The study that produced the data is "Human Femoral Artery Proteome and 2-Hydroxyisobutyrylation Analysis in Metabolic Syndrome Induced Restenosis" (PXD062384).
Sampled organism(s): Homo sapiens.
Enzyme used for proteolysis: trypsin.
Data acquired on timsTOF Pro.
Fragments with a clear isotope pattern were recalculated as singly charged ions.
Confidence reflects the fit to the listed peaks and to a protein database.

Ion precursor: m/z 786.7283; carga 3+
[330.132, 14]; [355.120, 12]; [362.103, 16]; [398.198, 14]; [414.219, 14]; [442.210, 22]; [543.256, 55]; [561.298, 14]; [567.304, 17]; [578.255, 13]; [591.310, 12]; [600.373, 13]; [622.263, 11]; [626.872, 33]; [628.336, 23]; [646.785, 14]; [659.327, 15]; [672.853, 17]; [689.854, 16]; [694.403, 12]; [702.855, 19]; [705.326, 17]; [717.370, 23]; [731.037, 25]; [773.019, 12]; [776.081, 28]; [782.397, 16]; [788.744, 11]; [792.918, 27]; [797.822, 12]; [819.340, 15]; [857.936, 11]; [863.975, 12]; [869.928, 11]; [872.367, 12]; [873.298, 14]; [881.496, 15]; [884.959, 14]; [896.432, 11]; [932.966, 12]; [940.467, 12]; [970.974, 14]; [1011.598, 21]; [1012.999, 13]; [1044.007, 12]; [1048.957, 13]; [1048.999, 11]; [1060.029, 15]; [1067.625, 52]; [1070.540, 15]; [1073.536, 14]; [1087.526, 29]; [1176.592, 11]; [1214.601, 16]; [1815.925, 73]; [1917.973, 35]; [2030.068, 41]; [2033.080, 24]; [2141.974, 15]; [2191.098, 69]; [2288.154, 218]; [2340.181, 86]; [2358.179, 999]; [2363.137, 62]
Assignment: APC[Carbamidomethyl]LTTMDTN[Deamidated]GKPLYILTYGK (80%)
Observed mass: 2357.163 Da
Ion assignments: 414.219 a4+, 442.210 b4+, 543.256 b5+, 626.872 y11++, 694.403 y6+, 857.936 y15++, 872.367 b8-H2O+, 1067.625 y9+, 1815.925 y16+, 2030.068 y18+, 2358.179 parent+